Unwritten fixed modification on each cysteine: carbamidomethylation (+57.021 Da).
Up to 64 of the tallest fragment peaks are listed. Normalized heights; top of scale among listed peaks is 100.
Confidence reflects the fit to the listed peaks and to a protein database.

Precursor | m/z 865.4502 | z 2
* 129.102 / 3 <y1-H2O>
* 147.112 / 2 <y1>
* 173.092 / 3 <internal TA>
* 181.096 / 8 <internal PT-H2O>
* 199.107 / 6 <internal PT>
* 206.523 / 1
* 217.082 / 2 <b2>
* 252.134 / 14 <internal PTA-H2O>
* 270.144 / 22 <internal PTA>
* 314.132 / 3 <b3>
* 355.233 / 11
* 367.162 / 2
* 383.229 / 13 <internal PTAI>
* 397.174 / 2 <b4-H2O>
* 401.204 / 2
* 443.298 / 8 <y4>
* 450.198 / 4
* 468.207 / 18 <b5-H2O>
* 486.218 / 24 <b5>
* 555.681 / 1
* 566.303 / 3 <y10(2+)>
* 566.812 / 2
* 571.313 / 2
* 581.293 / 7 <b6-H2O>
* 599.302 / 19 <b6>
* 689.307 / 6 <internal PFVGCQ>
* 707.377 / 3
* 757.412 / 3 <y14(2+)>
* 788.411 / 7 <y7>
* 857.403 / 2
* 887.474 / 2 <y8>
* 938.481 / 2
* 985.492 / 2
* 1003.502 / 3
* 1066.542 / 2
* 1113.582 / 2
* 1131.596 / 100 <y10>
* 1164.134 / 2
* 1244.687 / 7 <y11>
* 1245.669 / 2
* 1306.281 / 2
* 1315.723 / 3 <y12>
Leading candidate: TDPTAIPFVGCQPAKK (confidence 0.99)
Chemical formula: C77H124N20O23S | Bonds covered: 9 of 15 | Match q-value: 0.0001

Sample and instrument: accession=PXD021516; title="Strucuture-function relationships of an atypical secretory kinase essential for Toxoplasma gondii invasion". Sample source (organism): Toxoplasma gondii GT1. The proteins were cleaved with trypsin. Acquired on Q Exactive Plus.